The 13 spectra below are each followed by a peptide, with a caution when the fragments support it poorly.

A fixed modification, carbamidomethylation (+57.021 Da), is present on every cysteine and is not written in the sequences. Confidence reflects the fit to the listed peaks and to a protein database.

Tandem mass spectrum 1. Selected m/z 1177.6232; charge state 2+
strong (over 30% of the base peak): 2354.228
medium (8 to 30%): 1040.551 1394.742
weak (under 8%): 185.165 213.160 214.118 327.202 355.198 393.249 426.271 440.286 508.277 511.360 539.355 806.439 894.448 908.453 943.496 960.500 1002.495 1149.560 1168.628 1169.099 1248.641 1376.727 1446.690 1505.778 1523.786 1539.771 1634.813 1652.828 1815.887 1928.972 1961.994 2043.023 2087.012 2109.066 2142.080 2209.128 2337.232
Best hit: VLVNLYEEPEKPHNALDFVK
Reliability: 0.99
Elemental formula: C109H168N26O32
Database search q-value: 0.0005
Protein match: c-Myc-binding protein (NEMVEDRAFT_v1g236875, A7S2N6)
Ions assigned:
y3	393.249
y4	508.277
y7	806.439
y8	943.496
y9	1040.551
y12	1394.742
y13	1523.786
y14	1652.828
y15	1815.887
y15(2+)	908.453
y16	1928.972
y17	2043.023
y18	2142.080
b2	213.160
b4	426.271
b5	539.355
b8	960.500
b17	1961.994
b18	2109.066
y12-H2O	1376.727
y13-H2O	1505.778
y14-H2O	1634.813
a2	185.165
a5	511.360
precursor-NH3(2+)	1169.099
precursor	2354.228
VN internal	214.118
LVN internal	327.202
PEK internal	355.198
LVNL internal	440.286

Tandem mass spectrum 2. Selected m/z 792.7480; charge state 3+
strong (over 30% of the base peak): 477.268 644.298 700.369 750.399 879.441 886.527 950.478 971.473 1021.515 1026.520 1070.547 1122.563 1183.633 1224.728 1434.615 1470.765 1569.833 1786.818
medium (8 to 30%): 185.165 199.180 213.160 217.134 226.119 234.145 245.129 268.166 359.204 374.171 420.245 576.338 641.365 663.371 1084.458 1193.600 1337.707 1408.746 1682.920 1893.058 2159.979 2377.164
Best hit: LVASAQASQDVLATAAESSVGSVSK
Reliability: 0.99
Elemental formula: C99H170N28O39
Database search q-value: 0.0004
Protein match: Talin (NEMVEDRAFT_v1g159935, A7RL15)
Ions assigned:
y2	234.145
y4	420.245
y5	477.268
y6	576.338
y7	663.371
y8	750.399
y9	879.441
y10	950.478
y11	1021.515
y12	1122.563
y13	1193.600
b2	213.160
b7	641.365
b10	971.473
b11	1070.547
b12	1183.633
b14-H2O	1337.707
b15-H2O	1408.746
a2	185.165

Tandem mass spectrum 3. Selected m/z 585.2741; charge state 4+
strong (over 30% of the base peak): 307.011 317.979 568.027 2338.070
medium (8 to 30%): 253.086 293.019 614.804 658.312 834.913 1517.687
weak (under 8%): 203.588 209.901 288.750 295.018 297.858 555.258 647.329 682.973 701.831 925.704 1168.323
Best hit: RVTDGERPESTSSDSSDQEKK
Reliability: 0.90
Elemental formula: C91H152N30O42
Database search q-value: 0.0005
Protein match: Cilia- and flagella-associated protein 36 (NEMVEDRAFT_v1g212454, A7SHQ3)
Ions assigned:
y5	647.329
b6	658.312
b11(2+)	614.804
b13(2+)	701.831
b14	1517.687
precursor	2338.070

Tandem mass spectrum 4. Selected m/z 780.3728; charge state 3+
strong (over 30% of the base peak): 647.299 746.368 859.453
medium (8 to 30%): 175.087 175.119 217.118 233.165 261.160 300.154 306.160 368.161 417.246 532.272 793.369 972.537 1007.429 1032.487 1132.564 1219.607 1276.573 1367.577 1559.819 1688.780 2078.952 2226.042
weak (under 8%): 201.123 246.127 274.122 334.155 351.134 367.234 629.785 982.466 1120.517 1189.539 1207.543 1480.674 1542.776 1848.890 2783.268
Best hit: IFDDADKSDLSCIIVDDIER
Reliability: 0.99
Elemental formula: C99H159N25O38S
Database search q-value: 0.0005
Protein match: Vesicle-fusing ATPase (NEMVEDRAFT_v1g171134, A7SJ74)
Ions assigned:
y1	175.119
y3	417.246
y4	532.272
y5	647.299
y6	746.368
y7	859.453
y8	972.537
y9	1132.564
y10	1219.607
y16	1848.890
y17(2+)	982.466
y18	2078.952
y19	2226.042
b2	261.160
b9	1007.429
b10	1120.517
b11	1207.543
b12	1367.577
b13	1480.674
b11-H2O	1189.539
a2	233.165
LS internal	201.123
CI-CO internal	246.127
CI internal	274.122

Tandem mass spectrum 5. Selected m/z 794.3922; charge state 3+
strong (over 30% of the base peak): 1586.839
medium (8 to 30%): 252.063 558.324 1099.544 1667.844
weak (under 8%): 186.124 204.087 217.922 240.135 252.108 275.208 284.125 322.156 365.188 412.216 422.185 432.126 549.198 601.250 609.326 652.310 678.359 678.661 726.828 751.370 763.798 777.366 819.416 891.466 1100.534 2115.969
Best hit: WYNHIVSYGEGKQNFPGEKK
Reliability: 0.60
Ions assigned:
y2	275.208
y5	558.324
y15	1667.844
b4	601.250
a2	322.156

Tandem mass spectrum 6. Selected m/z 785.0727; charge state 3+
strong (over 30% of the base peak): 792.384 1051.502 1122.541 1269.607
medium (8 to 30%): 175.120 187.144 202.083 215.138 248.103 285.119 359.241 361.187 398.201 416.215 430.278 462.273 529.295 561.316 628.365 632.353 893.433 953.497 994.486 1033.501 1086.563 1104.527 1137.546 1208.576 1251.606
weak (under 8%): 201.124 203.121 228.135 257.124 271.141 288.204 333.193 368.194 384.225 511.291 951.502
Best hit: NSTLLVGGAASLFAGTTCAMAAIR
Reliability: 0.99
Elemental formula: C100H169N29O32S2
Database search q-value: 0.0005
Protein match: NADH dehydrogenase [ubiquinone] 1 alpha subcomplex subunit 11 (NEMVEDRAFT_v1g247045, A7SS25)
Ions assigned:
y1	175.120
y2	288.204
y3	359.241
y4	430.278
y5	561.316
y6	632.353
y7	792.384
y8	893.433
y9	994.486
y10	1051.502
y11	1122.541
y12	1269.607
b2	202.083
b4	416.215
b5	529.295
b6	628.365
y10-H2O	1033.501
y11-H2O	1104.527
y12-H2O	1251.606
b3-H2O	285.119
b4-H2O	398.201
b5-H2O	511.291
b11-H2O	953.497
TL-CO internal	187.144
SL internal	201.124
TL internal	215.138
GGAA internal	257.124

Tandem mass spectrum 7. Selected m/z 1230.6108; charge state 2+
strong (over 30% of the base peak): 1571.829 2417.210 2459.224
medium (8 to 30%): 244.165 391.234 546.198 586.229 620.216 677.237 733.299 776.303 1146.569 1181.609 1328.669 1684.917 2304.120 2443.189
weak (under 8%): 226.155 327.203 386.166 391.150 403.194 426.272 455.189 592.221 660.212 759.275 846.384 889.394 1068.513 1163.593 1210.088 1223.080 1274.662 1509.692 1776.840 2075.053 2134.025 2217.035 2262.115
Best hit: TPKPEDVAISFASSGYFSCLVGK
Reliability: 0.60
Ions assigned:
y14	1509.692
y20	2134.025
y21	2262.115
b3	327.203

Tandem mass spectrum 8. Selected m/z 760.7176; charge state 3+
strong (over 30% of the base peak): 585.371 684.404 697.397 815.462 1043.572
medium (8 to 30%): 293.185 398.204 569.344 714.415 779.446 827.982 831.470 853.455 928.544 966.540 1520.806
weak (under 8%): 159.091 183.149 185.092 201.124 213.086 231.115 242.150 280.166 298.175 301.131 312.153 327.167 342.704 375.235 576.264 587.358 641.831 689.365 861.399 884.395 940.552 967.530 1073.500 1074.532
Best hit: YDPSLTFAENVDLTEPILSR
Reliability: 0.90
Elemental formula: C102H158N24O35
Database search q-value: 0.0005
Protein match: DNA replication licensing factor MCM2 (NEMVEDRAFT_v1g191344, A7SMI2)
Ions assigned:
y3	375.235
y5	585.371
y6	714.415
y7	815.462
y8	928.544
y9	1043.572
b5	576.264
PS internal	185.092
SL internal	201.124
DP internal	213.086
PSL-H2O internal	280.166
PSL internal	298.175

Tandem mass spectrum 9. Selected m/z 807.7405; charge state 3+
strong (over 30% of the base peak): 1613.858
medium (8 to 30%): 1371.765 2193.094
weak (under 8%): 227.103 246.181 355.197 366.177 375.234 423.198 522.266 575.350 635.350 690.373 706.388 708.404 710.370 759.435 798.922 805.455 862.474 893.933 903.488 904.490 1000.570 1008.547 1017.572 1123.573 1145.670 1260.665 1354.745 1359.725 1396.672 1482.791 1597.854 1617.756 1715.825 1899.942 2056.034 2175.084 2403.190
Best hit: LDHGVLAVGYGTDDGKDYWLVK
Reliability: 0.99
Elemental formula: C111H165N27O34
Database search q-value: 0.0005
Protein match: Cathepsin L (NEMVEDRAFT_v1g181181, A7RRL9)
Ions assigned:
y2	246.181
y5	708.404
y8	1008.547
y9	1123.573
y12	1396.672
y15	1715.825
y16(2+)	893.933
y17	1899.942
y19	2056.034
y20	2193.094
b3	366.177
b4	423.198
b5	522.266
b6	635.350
b7	706.388
b8	805.455
b9	862.474
y20-H2O	2175.084

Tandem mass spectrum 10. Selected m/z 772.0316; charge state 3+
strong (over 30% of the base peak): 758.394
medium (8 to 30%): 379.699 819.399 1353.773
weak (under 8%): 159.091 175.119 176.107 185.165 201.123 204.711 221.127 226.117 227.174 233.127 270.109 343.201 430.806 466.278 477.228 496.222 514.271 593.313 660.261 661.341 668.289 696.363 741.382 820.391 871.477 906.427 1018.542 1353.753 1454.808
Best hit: FGPGSDDTITSSMFLPFANGPR
Reliability: 0.90
Elemental formula: C103H152N26O33S
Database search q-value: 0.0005
Ions assigned:
y1	175.119
y5	514.271
y6	661.341
y7	758.394
y7(2+)	379.699
y8	871.477
y9	1018.542

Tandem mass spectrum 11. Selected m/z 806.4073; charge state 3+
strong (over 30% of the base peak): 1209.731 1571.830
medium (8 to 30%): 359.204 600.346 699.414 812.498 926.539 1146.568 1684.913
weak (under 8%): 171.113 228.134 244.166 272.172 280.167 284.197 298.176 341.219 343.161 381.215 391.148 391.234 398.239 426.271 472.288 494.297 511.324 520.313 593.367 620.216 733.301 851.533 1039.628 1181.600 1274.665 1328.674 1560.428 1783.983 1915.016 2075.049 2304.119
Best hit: LGGDCMVIPSIKPEEEGTIFPK
Reliability: 0.99
Elemental formula: C107H173N25O34S2
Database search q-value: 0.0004
Protein match: Thioredoxin domain-containing protein (NEMVEDRAFT_v1g234225, A7RMT9)
Ions assigned:
y2	244.166
y3	391.234
y10	1146.568
y11	1274.665
y14	1571.830
y15	1684.913
y16	1783.983
y17	1915.016
y18	2075.049
y21	2304.119
b2	171.113
b3	228.134
b4	343.161
b7	733.301
IPS-H2O internal	280.167
IPS internal	298.176
CMV internal	391.148
PSIK internal	426.271

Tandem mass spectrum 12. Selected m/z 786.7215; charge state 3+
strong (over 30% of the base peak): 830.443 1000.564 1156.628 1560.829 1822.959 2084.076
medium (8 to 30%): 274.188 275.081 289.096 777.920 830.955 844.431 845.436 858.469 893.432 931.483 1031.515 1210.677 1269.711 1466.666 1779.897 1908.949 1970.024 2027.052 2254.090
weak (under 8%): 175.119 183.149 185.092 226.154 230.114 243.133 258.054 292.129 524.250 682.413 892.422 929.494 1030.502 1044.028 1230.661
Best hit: NCGGFYVYQLPKTPVCWLR
Reliability: 0.99
Elemental formula: C109H160N28O27S2
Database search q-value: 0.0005
Ions assigned:
y1	175.119
y6	830.443
y7	931.483
y9	1156.628
y10	1269.711
y12	1560.829
y14	1822.959
y15	1970.024
y16	2027.052
y17	2084.076
b2	275.081
b2-NH3	258.054
PK internal	226.154
YQ internal	292.129

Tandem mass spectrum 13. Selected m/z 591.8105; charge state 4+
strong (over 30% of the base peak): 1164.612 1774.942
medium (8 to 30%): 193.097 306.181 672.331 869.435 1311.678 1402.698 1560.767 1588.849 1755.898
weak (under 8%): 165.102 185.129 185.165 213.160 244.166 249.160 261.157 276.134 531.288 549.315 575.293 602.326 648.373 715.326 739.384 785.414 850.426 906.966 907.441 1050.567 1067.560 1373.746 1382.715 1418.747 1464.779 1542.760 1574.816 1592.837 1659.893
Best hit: GKAPEIGSEIAFPSLQHAAQANK
Reliability: 0.90
Elemental formula: C104H166N30O33
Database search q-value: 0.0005
Protein match: Protein CDV3 homolog (NEMVEDRAFT_v1g244991, A7SFV4)
Ions assigned:
y2	261.157
y5	531.288
y6	602.326
y7	739.384
y10	1067.560
y11	1164.612
y12	1311.678
y13	1382.715
b9	869.435

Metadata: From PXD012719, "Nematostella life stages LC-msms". Species: Nematostella vectensis. Proteins were digested with trypsin. What were the spectra measured on? Q Exactive. Where isotope peaks gave a fragment's charge, it was converted to its singly charged m/z.